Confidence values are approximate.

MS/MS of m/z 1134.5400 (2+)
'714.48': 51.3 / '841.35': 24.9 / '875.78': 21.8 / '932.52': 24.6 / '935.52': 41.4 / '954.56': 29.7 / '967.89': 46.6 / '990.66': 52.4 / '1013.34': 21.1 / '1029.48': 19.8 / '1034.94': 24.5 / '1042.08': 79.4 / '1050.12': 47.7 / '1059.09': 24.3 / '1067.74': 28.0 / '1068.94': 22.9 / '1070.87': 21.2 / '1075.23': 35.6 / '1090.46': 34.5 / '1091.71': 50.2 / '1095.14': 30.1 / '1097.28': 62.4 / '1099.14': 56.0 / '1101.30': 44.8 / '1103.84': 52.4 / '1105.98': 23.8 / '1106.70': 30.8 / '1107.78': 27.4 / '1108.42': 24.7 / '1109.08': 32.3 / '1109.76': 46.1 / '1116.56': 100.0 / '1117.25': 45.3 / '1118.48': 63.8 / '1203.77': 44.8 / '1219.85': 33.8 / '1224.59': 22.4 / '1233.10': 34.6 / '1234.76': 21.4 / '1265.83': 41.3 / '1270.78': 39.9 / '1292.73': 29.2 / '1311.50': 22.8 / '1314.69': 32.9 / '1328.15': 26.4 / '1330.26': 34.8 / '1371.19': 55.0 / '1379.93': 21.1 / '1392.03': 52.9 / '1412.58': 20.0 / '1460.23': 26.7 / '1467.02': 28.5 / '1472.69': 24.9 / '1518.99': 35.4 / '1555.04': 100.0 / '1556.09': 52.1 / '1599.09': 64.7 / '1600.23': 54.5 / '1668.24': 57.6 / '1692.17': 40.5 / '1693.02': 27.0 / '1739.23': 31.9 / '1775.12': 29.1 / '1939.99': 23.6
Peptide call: NNVAMAIYGDGAGNQGQLFEAK (confidence 0.90)
Calculated mass: 2267.0641 Da | Intensity explained: 23% | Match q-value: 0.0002 | From protein: Pyruvate dehydrogenase E1 component subunit alpha (SELMODRAFT_96403, D8RLY8) | Protein positions: 186-207 | Organism: Selaginella moellendorffii | Residues whose order the peaks leave open: N1-M5, G9-D10, N14-L18, F19-K22
Peak identities: y9 = 1034.94 | y10 = 1091.71 | y12 = 1219.85 | y14 = 1392.03 | y15 = 1555.04 | y16 = 1668.24 | y17 = 1739.23 | b7 = 714.48 | b11 = 1106.70 | b13 = 1234.76 | b18 = 1775.12 | b11+i = 1107.78 | y15+i = 1556.09

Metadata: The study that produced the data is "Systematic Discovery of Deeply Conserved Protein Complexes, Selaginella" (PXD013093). The sample is from Selaginella moellendorffii. The sample: run type: fraction series; material: green tissue; extract: native protein extract, size exclusion chromatography; fraction: SEC fraction 03. Proteins were digested with trypsin. The mass spectrometer was Orbitrap Fusion Lumos. Fragment masses are of low resolution, good to about 0.5 m/z.